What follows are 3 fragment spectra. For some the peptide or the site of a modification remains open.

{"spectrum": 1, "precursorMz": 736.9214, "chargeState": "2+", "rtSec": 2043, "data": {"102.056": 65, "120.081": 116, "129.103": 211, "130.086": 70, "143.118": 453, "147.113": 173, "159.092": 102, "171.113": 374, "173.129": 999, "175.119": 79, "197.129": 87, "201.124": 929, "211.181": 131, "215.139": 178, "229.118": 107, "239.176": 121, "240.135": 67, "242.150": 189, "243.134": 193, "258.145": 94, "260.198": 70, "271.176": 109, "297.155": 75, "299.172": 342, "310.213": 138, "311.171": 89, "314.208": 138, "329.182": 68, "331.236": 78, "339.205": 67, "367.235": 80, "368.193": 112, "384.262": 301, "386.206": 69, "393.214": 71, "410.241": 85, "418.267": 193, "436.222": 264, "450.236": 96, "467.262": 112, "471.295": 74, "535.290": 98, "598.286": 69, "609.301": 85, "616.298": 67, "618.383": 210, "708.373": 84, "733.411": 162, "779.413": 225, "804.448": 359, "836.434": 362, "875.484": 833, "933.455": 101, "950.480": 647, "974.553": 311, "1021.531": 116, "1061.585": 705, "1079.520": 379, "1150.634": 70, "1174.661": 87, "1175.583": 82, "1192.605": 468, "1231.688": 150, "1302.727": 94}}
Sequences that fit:
* GIAGLSVAADSLSAIK | firm
Modified residues: none | Backbone bonds with an ion: 13 of 15 | Residues the ladder does not order: G1-I2, S11-L12
Fragment annotation: y9 875.484 | y11 1061.585 | a2 143.118 | b2 171.113 | y8 804.448 | b4 299.172 | y10 974.553 | y1-H2O 129.103 | y6 618.383 | y4 418.267 | b3 242.150 | y1 147.113 | y7 733.411 | y13 1231.688 | y3-NH3 314.208 | a4 271.176 | int. GLS 258.145 | y14 1302.727 | y12 1174.661 | y3 331.236 | y1-NH3 130.086 | y2 260.198 | int. AGLS 329.182 | int. GLS-H2O 240.135

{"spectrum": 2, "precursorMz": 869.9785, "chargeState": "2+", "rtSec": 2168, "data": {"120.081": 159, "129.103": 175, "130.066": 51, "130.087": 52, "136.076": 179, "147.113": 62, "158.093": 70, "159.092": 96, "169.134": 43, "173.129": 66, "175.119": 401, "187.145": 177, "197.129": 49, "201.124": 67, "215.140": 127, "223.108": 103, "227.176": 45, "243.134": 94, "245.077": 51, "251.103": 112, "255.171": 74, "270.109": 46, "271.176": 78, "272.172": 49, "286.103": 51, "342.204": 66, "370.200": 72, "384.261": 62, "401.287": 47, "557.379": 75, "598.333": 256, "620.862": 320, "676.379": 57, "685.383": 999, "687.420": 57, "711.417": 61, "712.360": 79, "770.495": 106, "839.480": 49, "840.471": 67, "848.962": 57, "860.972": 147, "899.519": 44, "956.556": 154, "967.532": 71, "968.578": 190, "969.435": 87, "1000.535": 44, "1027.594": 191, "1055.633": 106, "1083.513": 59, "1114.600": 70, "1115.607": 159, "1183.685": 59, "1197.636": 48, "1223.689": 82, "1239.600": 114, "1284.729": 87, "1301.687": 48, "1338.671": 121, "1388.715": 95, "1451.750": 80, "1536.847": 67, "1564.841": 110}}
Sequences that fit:
* (fo)-LLDEGRAGENVGVLLR | fair
Fragment annotation: y13^2 685.383 | y1 175.119 | y12^2 620.862 | y10 1027.594 | y9 956.556 | p-H2O^2 860.972 | b13 1338.671 | b12 1239.600 | b15 1564.841 | y7 770.495 | y12-NH3 1223.689 | b14 1451.750 | b6 712.360 | y2-NH3 271.176 | y5 557.379 | b2 255.171 | b3 370.200 | y1-NH3 158.093 | a15 1536.847 | a3 342.204 | y3-NH3 384.261 | b10 1083.513 | y11 1183.685 | y13-H2O^2 676.379 | int. DE 245.077 | y3 401.287 | a2 227.176

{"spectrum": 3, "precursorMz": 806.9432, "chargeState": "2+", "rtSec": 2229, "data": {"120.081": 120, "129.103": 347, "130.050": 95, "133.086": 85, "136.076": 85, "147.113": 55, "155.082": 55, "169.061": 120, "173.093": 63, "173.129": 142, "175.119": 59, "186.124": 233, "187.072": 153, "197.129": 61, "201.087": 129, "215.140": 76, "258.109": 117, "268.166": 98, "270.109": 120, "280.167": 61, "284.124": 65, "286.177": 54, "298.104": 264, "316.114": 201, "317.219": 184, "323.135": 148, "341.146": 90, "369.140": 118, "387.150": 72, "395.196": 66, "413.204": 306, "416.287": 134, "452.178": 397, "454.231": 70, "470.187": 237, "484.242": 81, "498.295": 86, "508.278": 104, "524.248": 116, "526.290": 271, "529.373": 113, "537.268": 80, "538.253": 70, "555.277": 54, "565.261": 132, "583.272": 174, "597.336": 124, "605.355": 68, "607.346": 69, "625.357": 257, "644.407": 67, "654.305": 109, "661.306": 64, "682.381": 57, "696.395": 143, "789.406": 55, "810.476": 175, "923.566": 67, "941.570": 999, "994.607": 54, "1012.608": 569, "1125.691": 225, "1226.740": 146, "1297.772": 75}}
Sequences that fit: not identified

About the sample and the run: enzyme=trypsin. How were the spectra acquired? On Q Exactive HF, using HCD.